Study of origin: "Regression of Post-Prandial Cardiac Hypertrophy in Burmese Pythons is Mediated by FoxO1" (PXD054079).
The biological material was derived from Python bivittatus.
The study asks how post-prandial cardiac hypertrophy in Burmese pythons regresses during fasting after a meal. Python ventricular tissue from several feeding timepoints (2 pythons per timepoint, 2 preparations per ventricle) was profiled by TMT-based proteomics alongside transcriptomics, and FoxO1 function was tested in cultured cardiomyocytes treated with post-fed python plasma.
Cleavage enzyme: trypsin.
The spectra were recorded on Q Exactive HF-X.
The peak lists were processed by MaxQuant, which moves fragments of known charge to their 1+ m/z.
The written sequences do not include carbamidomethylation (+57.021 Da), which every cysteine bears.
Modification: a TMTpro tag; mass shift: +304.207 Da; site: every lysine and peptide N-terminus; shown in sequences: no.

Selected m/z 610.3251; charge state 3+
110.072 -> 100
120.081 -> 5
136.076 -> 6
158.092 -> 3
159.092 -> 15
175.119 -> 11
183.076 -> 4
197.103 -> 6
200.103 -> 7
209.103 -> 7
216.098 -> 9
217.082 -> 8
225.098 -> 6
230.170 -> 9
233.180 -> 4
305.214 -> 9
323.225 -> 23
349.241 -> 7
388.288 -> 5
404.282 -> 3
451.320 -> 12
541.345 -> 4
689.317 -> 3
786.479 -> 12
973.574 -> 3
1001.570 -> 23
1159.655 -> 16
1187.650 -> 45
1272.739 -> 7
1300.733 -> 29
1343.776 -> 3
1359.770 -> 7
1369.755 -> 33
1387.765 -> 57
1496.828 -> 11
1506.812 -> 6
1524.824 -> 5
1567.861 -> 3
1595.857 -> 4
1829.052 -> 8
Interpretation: RPIDSQWISHAQS (prob. 0.99)
PTMs: only the fixed ones | Chemical formula: C74[13C]7H126N22[15N]2O24 | Calculated monoisotopic mass: 1827.9552 Da | Explained intensity: 80% | Bonds covered: 7 of 12 | Organism: Python bivittatus | Neutral mass: 1827.953 Da | Residues the ladder does not order: R1-D4, S5-Q6, Q12-S13
Fragment annotation: Imm-H at 110.072 | Imm-W at 159.092 | int(SH-CO) at 197.103 | int(AQ) at 200.103 | int(HA) at 209.103 | y2-H2O at 216.098 | y2-NH3 at 217.082 | int(SH) at 225.098 | tag ion at 305.214 | b2-NH3 at 541.345 | b4 at 786.479 | a6 at 973.574 | b6 at 1001.570 | a7 at 1159.655 | b7 at 1187.650 | a8 at 1272.739 | b8 at 1300.733 | a9 at 1359.770 | b9-H2O at 1369.755 | b9 at 1387.765 | a10 at 1496.828 | b10-H2O at 1506.812 | b10 at 1524.824 | a11 at 1567.861 | b11 at 1595.857